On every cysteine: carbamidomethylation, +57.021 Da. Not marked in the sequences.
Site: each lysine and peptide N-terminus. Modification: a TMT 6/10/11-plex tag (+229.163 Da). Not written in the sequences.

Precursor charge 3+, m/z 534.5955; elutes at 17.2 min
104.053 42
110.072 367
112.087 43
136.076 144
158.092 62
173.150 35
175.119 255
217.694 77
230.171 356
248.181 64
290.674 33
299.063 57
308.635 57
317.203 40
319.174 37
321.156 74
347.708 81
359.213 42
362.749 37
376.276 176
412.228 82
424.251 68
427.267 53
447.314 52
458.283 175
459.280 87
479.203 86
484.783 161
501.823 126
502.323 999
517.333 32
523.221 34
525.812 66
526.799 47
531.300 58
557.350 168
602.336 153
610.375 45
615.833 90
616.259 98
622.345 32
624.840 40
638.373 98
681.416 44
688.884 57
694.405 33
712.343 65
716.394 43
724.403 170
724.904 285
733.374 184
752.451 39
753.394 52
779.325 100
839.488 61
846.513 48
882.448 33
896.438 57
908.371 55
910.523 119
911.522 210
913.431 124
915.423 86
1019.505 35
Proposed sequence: LDVHEYHCGSR, 99%
Formula: C65[13C]4H105N20[15N]O21S
Theoretical neutral mass: 1600.7619 Da
Matched intensity: 33%
Backbone bonds with an ion: 8 of 10
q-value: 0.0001
Taxon: Rattus norvegicus
Stretches of unproven order: L1-D2, G9-S10
What each peak is:
175.119: y1+
319.174: y3+
479.203: y4+
616.259: y5+
308.635: y5++
779.325: y6+
908.371: y7+
523.221: y8++
458.283: b2+
557.350: b3+
694.405: b4+
347.708: b4++
412.228: b5++
158.092: y1-NH3+
110.072: H immonium
112.087: R-NH3 immonium
136.076: Y immonium
230.171: whole tag

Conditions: Derived from Rattus norvegicus. Sample conditions: material: adenohypophysis; multiplexed conditions: negative control and GnRH (gonadorelin) treated. Protein cleavage by trypsin. Recorded with HCD fragmentation (instrument: Q Exactive HF).